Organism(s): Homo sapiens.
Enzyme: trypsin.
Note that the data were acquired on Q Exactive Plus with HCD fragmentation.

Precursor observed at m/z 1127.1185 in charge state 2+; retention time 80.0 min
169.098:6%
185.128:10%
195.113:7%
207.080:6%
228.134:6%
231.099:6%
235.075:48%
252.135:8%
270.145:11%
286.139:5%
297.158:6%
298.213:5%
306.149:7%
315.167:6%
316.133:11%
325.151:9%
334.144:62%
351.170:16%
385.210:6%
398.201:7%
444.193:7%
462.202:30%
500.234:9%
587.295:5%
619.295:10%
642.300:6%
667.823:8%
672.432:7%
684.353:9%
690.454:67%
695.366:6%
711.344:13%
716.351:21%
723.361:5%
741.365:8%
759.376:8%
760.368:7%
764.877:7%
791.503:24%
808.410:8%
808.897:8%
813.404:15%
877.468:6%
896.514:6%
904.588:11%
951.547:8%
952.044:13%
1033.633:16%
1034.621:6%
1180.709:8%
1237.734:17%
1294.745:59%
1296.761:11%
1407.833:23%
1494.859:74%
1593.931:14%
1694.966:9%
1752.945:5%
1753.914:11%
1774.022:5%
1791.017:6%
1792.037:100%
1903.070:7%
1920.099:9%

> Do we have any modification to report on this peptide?
Yes, oxidation on M1 and a heavy SILAC label on R21.

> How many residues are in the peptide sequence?
The peptide has 21 residues.

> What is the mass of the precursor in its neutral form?
Neutral mass: 2252.222 Da; formula: (m/z − 1.00728) × 2.

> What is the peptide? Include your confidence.
M(+15.99)SVQPTVSLGGFEITPPVVLR(+10.01)
Match probability: 0.99

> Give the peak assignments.
185.128 -> y1, 195.113 -> int PP, 207.080 -> a2, 228.134 -> int VQ, 235.075 -> b2, 270.145 -> b3-CH4SO, 297.158 -> int SVQ-H2O, 298.213 -> y2, 306.149 -> a3, 315.167 -> int SVQ, 316.133 -> b3-H2O, 334.144 -> b3, 385.210 -> int PTVS, 444.193 -> b4-H2O, 462.202 -> b4, 642.300 -> b6-H2O, 690.454 -> y6, 741.365 -> b7-H2O, 759.376 -> b7, 791.503 -> y7, 896.514 -> y17++, 904.588 -> y8, 951.547 -> y18-H2O++, 952.044 -> y18-NH3++, 1033.633 -> y9, 1180.709 -> y10, 1237.734 -> y11, 1294.745 -> y12, 1407.833 -> y13, 1494.859 -> y14, 1593.931 -> y15, 1694.966 -> y16, 1774.022 -> y17-H2O, 1792.037 -> y17, 1903.070 -> y18-NH3, 1920.099 -> y18

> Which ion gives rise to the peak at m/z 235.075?
The peak at m/z 235.075 comes from b2, that is, the first 2 residues (MS), charge 1+.

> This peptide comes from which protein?
Nucleophosmin (NPM1, P06748), residues 81 to 101.